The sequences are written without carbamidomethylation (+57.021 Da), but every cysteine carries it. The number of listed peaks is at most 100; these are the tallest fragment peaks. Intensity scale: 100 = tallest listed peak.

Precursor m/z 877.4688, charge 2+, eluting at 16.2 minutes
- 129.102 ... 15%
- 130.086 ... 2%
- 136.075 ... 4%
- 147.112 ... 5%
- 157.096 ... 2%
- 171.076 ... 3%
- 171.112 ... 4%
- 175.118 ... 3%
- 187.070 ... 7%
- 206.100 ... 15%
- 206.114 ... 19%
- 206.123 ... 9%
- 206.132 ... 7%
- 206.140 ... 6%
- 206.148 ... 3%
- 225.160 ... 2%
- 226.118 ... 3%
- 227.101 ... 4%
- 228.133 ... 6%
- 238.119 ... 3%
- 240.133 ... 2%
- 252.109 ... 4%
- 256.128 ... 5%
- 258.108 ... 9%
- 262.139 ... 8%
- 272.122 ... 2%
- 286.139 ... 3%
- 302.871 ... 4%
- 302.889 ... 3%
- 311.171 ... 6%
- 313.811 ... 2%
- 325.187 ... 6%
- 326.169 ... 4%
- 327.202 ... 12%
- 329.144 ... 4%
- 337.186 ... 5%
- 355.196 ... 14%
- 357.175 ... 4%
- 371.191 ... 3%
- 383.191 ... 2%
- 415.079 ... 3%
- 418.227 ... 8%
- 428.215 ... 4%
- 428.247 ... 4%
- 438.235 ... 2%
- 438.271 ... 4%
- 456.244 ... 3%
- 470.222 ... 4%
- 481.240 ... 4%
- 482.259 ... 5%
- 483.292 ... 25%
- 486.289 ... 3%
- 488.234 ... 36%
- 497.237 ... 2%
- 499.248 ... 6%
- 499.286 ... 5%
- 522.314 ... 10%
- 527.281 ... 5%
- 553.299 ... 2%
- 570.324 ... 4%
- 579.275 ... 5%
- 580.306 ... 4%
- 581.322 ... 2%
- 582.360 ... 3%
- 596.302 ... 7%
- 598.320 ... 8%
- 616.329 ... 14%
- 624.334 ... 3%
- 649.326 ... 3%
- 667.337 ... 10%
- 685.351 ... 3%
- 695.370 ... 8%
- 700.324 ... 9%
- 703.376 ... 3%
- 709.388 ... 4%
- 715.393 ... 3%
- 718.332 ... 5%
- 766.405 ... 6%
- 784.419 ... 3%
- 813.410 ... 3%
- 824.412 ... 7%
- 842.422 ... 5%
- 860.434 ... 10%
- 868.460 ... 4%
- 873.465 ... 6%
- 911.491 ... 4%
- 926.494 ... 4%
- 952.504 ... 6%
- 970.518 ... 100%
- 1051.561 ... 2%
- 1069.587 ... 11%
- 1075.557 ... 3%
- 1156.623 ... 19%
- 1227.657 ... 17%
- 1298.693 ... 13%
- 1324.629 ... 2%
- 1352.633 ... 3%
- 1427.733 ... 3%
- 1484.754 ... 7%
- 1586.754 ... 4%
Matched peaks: [(147.112, "y1"), (262.139, "y2"), (488.234, "y4"), (616.329, "y5"), (715.393, "y6"), (873.465, "y8"), (970.518, "y9"), (1069.587, "y10"), (1156.623, "y11"), (1227.657, "y12"), (1298.693, "y13"), (1427.733, "y14"), (1484.754, "y15"), (157.096, "b2"), (327.202, "b4"), (456.244, "b5"), (527.281, "b6"), (598.320, "b7"), (685.351, "b8"), (784.419, "b9"), (130.086, "y1-NH3"), (470.222, "y4-H2O"), (952.504, "y9-H2O"), (438.235, "b5-H2O"), (580.306, "b7-H2O"), (667.337, "b8-H2O"), (766.405, "b9-H2O"), (129.102, "a2"), (428.247, "a5"), (499.286, "a6"), (570.324, "a7"), (868.460, "p-H2O^2"), (171.112, "internal GL"), (187.070, "internal GE"), (227.101, "internal PE"), (228.133, "internal GLG"), (238.119, "internal PGT-H2O"), (256.128, "internal PGT"), (258.108, "internal GEA"), (272.122, "internal EAA"), (329.144, "internal GEAA"), (337.186, "internal KPE-H2O"), (355.196, "internal KPE"), (357.175, "internal GLGE"), (371.191, "internal LGEA"), (483.292, "internal PGTVK")]
Peptide call: VGLGEAASVPGTVKPEDK, 0.99
Modified residues: none | Formula: C76H128N20O27 | Source protein: Titin (Ttn, A2ASS6) | Taxon: Mus musculus | Order not shown by the fragments: V1-G2, G11-T12, P15-E16

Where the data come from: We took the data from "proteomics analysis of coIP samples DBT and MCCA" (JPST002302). Source organism: Mus musculus. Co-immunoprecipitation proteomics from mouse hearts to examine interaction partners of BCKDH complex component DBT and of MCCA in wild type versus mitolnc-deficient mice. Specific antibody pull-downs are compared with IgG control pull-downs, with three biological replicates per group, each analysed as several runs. The sample: genotype: wild type; treatment: anti-MCCA antibody pull-down. Proteins were cut into peptides with trypsin. Spectra were recorded on Q Exactive using HCD fragmentation.